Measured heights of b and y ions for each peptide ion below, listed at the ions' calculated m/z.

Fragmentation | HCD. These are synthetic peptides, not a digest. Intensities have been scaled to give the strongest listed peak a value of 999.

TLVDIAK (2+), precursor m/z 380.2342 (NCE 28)
```text
147.1128/89 y1
215.1390/290 b2
218.1499/234 y2
314.2074/7 b3
329.7103/32 y6++
331.2340/220 y3
429.2344/20 b4
446.2609/216 y4
545.3293/999 y5
658.4134/108 y6
```

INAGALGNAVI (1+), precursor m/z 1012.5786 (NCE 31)
```text
228.1343/232 b2
356.1928/710 b4
427.2299/999 b5
711.3784/230 b8
782.4155/923 b9
899.4945/438 y10
```

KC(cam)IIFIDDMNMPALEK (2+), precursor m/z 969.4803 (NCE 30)
```text
147.1128/97 y1
276.1554/156 y2
289.1329/225 b2
389.2395/150 y3
402.2169/356 b3
460.2766/38 y4
515.3010/398 b4
557.3293/999 y5
662.3694/260 b5
688.3698/173 y6
691.3193/30 b11++
775.4535/201 b6
802.4128/135 y7
831.9062/23 b14++
890.4804/86 b7
933.4532/223 y8
1005.5074/106 b8
1048.4802/240 y9
1163.5071/454 y10
1250.5908/97 b10
1276.5912/324 y11
1381.6312/211 b11
1423.6595/584 y12
1536.7437/234 y13
1649.8278/92 y14
```

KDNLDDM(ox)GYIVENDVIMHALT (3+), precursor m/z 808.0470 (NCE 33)
```text
120.0655/619 y1
233.1496/160 y2
244.1292/90 b2
358.1721/79 b3
424.6764/189 b7++
441.2456/540 y4
471.2562/197 b4
534.7188/216 b9++
572.2861/348 y5
586.2831/274 b5
591.2608/120 b10++
685.3702/295 y6
701.3101/275 b6
784.4386/115 y7
848.3455/159 b7
899.4655/116 y8
905.3669/808 b8
1013.5084/204 y9
1068.4303/999 b9
1095.4957/61 b19++
1142.5510/198 y10
1181.5143/586 b10
1241.6195/81 y11
1280.5828/120 b11
```

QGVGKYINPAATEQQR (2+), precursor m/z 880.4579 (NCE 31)
```text
175.1190/91 y1
186.0873/55 b2
285.1557/114 b3
303.1775/49 y2
342.1772/34 b4
431.2361/74 y3
470.2722/41 b5
560.2787/57 y4
633.3355/59 b6
661.3264/132 y5
709.8730/67 y12++
732.3635/96 y6
738.3837/185 y13++
787.9179/68 y14++
803.4006/54 y7
860.4625/72 b8
900.4534/999 y8
1014.4963/745 y9
1127.5803/436 y10
1290.6437/458 y11
1418.7386/40 y12
1475.7601/80 y13
1585.7969/12 b15
```

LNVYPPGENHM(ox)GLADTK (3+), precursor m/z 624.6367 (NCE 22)
```text
147.1128/57 y1
228.1343/313 b2
248.1605/641 y2
327.2027/246 b3
363.1874/27 y3
444.7158/34 y8++
490.2660/60 b4
501.7373/72 y9++
561.2723/41 b10++
587.3188/210 b5
594.7693/33 y11++
634.7900/63 b11++
643.2957/765 y12++
691.8221/999 y13++
751.3655/74 y7
755.3614/41 b14++
773.3538/317 y14++
812.8749/397 b15++
822.8879/251 y15++
888.4244/158 y8
1285.5841/73 y12
```

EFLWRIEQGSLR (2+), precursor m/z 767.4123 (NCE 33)
```text
175.1190/737 y1
277.1183/573 b2
288.2030/76 y2
375.2350/41 y3
390.2024/192 b3
432.2565/143 y4
479.7751/55 y8++
560.3151/478 y5
572.8147/104 y9++
576.2817/43 b4
580.2984/11 b9++
629.3568/67 y10++
680.3564/10 b11++
689.3577/310 y6
702.8909/999 y11++
732.3828/198 b5
802.4418/527 y7
845.4669/66 b6
974.5094/354 b7
1102.5680/97 b8
1159.5895/62 b9
1246.6215/170 b10
1359.7056/170 b11
```